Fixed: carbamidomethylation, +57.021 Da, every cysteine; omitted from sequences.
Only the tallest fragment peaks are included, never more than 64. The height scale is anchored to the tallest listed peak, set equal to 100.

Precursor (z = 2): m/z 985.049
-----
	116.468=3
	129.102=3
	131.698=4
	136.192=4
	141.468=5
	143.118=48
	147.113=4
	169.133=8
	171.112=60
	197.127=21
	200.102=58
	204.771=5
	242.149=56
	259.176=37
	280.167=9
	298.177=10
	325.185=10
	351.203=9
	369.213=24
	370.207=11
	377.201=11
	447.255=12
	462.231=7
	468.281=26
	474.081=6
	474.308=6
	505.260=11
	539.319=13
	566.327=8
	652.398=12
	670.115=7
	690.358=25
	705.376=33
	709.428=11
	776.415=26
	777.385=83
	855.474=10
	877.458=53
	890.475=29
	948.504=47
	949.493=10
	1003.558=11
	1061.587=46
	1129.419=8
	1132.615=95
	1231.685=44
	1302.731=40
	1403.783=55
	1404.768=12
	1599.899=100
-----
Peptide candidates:
1. GIAQPVTAVALATASLQTEK (99%)
Formula: C86H149N23O29
Intensity explained: 75%
Bonds covered: 15 of 19
From protein: GA-binding protein alpha chain (GABPA, Q06546)
Residues: 433-452
Neutral mass: 1968.083 Da
Order not shown by the fragments: G1-I2, P5-V6, S15-L16, T18-E19
Assigned peaks: [(147.11, "y1"), (377.20, "y3"), (505.26, "y4"), (705.38, "y6"), (776.42, "y7"), (877.46, "y8"), (948.50, "y9"), (1061.59, "y10"), (1132.62, "y11"), (1231.69, "y12"), (1302.73, "y13"), (1403.78, "y14"), (1599.90, "y16"), (171.11, "b2"), (242.15, "b3"), (370.21, "b4"), (566.33, "b6"), (129.10, "y1-H2O"), (855.47, "y17-H2O(2+)"), (143.12, "a2"), (169.13, "int PV-CO"), (197.13, "int PV"), (200.10, "int AQ"), (298.18, "int PVT"), (325.19, "int QPV"), (369.21, "int PVTA"), (468.28, "int PVTAV"), (539.32, "int PVTAVA")]

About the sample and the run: Sample source (organism): Homo sapiens. The data were collected using HCD fragmentation.